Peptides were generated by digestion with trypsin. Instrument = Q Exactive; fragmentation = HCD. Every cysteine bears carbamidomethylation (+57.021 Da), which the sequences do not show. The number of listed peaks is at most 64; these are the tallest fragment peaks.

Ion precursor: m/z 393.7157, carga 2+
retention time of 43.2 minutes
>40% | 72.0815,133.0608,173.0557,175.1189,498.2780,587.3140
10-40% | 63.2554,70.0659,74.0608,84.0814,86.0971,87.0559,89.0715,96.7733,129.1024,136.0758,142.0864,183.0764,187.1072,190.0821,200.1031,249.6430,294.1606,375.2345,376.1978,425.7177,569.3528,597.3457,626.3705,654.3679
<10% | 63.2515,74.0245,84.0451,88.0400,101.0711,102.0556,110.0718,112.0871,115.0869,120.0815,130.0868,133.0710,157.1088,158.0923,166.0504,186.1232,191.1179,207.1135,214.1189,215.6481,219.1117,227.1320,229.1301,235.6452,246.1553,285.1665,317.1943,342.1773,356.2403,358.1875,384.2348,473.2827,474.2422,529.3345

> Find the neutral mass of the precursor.
785.417 Da [(m/z − 1.00728) × 2].

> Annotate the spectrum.
immonium V (72.0815), immonium Q-NH3 (84.0451), immonium N (87.0559), immonium Q (101.0711), immonium R-NH3 (112.0871), y1 (133.0608), y2-NH3 (173.0557), y2 (190.0821), b4^2 (249.6430), b2 (285.1665), QVN internal (342.1773), a3 (356.2403), b3 (384.2348), b4 (498.2780), a5 (569.3528), b5 (597.3457), a6 (626.3705), b6 (654.3679)

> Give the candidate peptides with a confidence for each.
RQVNVGN [strong, 95%]

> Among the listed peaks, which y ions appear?
y1 and y2.